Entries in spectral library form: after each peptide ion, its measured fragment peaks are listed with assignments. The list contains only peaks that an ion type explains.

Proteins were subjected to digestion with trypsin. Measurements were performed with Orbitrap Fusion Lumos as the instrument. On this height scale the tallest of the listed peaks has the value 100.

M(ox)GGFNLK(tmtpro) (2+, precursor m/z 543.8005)
120.080	12	immonium F
205.064	31	b2
262.085	24	b3
262.118	3	FN internal
305.214	12	cleaved tag
381.158	10	a4
409.153	6	b4
451.319	100	y1
534.795	3	parent-H2O++
564.404	33	y2
661.425	13	y3-NH3
678.447	30	y3
825.516	6	y4
882.535	5	y5
939.557	2	y6
Confidence: almost certain